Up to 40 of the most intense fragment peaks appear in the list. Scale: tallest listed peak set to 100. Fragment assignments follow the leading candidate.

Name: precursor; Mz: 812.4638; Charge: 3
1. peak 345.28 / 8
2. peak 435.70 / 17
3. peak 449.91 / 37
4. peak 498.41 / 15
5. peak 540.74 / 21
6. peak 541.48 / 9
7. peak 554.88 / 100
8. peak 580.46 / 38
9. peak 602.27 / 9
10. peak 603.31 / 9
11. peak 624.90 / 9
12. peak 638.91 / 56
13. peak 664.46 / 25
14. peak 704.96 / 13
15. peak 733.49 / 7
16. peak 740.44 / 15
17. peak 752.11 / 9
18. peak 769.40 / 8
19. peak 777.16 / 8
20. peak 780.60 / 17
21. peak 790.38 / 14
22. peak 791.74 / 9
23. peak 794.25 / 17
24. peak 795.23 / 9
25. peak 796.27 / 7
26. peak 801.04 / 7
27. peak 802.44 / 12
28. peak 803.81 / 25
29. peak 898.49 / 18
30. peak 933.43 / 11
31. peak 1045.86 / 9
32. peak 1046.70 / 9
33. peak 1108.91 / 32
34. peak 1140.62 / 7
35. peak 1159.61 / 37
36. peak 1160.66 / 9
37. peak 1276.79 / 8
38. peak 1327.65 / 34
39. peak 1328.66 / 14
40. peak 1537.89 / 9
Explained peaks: 602.27 is y4, 802.44 is y6 +TV, 933.43 is y7 +M, 1159.61 is y9 +PE, 580.46 is y9^2, 1327.65 is y11 +PA, 664.46 is y11^2, 1537.89 is y13 +PL, 769.40 is y13^2, 1045.86 is y16^2 +K[TMT6plex]PV, 345.28 is b1 +[TMT6plex]-D, 898.49 is b4 +K[TMT6plex]PV, 449.91 is b4^2, 498.41 is b5^2 +P, 1108.91 is b6 +L, 554.88 is b6^2, 1276.79 is b8 +PA, 638.91 is b8^2, 752.11 is b10^2 +PE, 1160.66 is y9 isotope, 1328.66 is y11 isotope
Peptide candidates: {"[TMT6plex]-DK[TMT6plex]PVPLPAPEMTVK[Acetyl]QER": "very strong, 99%"}
Calculated mass: 2434.3660 Da
Precursor mass error: +1.5 ppm
Intensity explained: 68%
Organism: Homo sapiens
Neutral mass: 2434.370 Da
Residues the ladder does not order: K2-V4, P7-A8, P9-E10, T12-V13, K14-R17

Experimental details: The origin of the sample is Homo sapiens. Sample details: material: cells; health: high grade serous ovarian cancer; extract: acetyl-lysine peptide enrichment (acetylome); multiplexed conditions: cell line pairs (platinum-sensitive and resistant), carboplatin 8 h, 24 h or vehicle, plus bridge channel. enzyme=trypsin. Peptides were fragmented with CID and the spectra were recorded on Orbitrap Fusion. Low-resolution MS/MS; allow 0.5 m/z on fragment masses.